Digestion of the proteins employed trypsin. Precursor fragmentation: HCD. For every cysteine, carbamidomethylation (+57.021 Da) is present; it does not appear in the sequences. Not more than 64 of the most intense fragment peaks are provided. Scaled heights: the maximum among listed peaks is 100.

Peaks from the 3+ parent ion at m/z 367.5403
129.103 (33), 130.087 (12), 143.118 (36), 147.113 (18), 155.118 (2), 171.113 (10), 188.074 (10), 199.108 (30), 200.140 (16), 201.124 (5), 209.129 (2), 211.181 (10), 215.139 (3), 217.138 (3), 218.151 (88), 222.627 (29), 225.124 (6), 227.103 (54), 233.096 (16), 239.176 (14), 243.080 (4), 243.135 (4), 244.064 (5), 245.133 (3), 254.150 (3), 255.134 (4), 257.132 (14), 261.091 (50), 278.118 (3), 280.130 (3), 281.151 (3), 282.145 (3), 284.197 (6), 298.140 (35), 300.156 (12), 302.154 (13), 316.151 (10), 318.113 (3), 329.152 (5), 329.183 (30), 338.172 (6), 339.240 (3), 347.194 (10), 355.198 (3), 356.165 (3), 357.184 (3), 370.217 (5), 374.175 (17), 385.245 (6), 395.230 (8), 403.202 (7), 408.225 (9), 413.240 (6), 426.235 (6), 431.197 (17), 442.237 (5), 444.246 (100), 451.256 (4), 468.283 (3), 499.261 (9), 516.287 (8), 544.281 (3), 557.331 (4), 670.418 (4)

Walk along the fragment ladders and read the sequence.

The precursor ion at m/z 367.5403 carries charge 3+, so its neutral mass is 1099.599 Da.

y series, reading in from the C-terminus, initial value water plus a proton (19.018):
y1 147.113: +128.095 = K
y2 218.151: +71.038 = A
y3 347.194: +129.043 = E
y4 444.246: +97.052 = P
y5 557.331: +113.085 = L/I
y6 670.418: +113.087 = L/I
The gap from the last y ion to the whole peptide (MH+) is 430.19, which corresponds to residues left unassigned

b series, read from the N-terminus, beginning at a proton (1.007):
b2 171.113: +170.106 = perhaps A + V, or G + L/I (order unknown)
b3 302.154: +131.041 = M
b4 431.197: +129.043 = E
b5 544.281: +113.084 = L/I

So far the sequence reads <gap 170.106>MELLPEAK, with masses in place of the unread parts. Read L as L or I.

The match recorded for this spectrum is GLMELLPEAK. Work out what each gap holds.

GL accounts for the 170.106 gap (calc. 170.106).
The whole peptide comes to 1099.595 Da, against 1099.599 measured.

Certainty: firm
Fragment ions:
129.10 → y1-H2O
130.09 → y1-NH3
143.12 → a2
147.11 → y1
171.11 → b2
199.11 → internal PE-CO
200.14 → y2-H2O
201.12 → y2-NH3
215.14 → internal EL-CO
217.14 → internal LM-CO
218.15 → y2
222.63 → y4^2
225.12 → internal EL-H2O
227.10 → internal PE
233.10 → internal ME-CO
243.08 → internal ME-H2O
243.14 → internal EL
245.13 → internal LM
261.09 → internal ME
280.13 → internal PEA-H2O
298.14 → internal PEA
302.15 → b3
329.18 → y3-H2O
347.19 → y3
356.17 → internal LME-H2O
374.18 → internal LME
403.20 → a4
426.24 → y4-H2O
431.20 → b4
444.25 → y4
516.29 → a5
544.28 → b5
557.33 → y5
670.42 → y6